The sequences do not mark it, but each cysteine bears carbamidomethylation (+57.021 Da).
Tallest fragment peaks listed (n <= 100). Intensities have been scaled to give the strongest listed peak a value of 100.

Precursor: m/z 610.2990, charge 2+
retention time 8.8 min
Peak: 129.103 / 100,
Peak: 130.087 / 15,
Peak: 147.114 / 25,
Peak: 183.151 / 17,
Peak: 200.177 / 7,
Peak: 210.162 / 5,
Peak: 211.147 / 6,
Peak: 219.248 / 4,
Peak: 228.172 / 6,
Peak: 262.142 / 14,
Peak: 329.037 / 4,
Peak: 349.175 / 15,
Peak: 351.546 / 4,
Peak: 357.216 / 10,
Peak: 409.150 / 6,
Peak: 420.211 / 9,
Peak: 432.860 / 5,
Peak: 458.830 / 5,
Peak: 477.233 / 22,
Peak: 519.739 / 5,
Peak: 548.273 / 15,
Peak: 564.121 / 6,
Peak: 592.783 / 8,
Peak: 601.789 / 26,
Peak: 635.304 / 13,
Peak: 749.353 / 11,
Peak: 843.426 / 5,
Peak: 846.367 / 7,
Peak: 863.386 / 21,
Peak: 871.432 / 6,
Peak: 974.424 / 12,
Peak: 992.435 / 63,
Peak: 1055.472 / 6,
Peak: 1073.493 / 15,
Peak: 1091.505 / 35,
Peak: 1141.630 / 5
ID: KVENNSAGASDK
Match confidence: near certain, 99%
Other possibilities: none close
PTMs: none
Calculated monoisotopic mass: 1218.5840 Da
Mass error: -0.5 ppm
Protein's organism: Trichoplusia ni
Precursor neutral mass: 1218.583 Da
Order not shown by the fragments: none
Annotation:
129.103 y1-H2O
130.087 y1-NH3
147.114 y1
200.177 a2
210.162 b2-H2O
211.147 b2-NH3
228.172 b2
262.142 y2
349.175 y3
357.216 b3
420.211 y4
477.233 y5
548.273 y6
601.789 p-NH3++
635.304 y7
749.353 y8
846.367 y9-NH3
863.386 y9
871.432 b9
974.424 y10-H2O
992.435 y10
1073.493 b11
1091.505 y11

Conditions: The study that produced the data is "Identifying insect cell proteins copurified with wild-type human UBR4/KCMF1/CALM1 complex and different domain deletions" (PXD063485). The specimen is from Trichoplusia ni. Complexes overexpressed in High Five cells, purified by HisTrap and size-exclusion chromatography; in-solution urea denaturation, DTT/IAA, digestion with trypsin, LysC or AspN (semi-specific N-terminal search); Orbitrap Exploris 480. Sample conditions: strain: High Five cells; material: purified recombinant human UBR4/KCMF1/CALM1 complex with copurified insect proteins; extract: HisTrap affinity and size-exclusion purification. The peptides come from proteins digested with trypsin. The mass spectrometer used was Orbitrap Exploris 480, with HCD as the fragmentation method.